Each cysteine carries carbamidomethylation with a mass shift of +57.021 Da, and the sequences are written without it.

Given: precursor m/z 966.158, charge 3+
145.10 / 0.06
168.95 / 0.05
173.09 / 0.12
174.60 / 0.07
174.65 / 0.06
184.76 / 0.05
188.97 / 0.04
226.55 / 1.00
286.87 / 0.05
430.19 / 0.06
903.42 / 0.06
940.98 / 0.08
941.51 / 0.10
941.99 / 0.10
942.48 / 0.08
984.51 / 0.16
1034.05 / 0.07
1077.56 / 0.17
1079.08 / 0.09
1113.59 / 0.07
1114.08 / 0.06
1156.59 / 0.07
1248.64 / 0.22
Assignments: 1248.64 (y25++), 1077.56 (y21++), 984.51 (y19++), 173.09 (b2), 940.98 (y18++), 1113.59 (y9-H2O), 1156.59 (y23++), 1034.05 (y20++), 430.19 (internal PSSAS), 145.10 (a2)
ID: TALDPSSASVSPTSGAPAPAGRFPDVVWR, probability 0.90
Formula: C128H198N36O41; Theoretical neutral mass: 2895.4515 Da; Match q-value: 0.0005; Protein: Uncharacterized protein (FOMPIDRAFT_1169708, S8DP92); Stretches of unproven order: T1-A2, L3-D4, P5-S6, S7-A8, P12-R29

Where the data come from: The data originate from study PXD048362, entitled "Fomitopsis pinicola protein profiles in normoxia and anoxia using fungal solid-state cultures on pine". Source species: Fomitopsis pinicola. The digesting enzyme was trypsin. What were the spectra measured on? Orbitrap Exploris 480.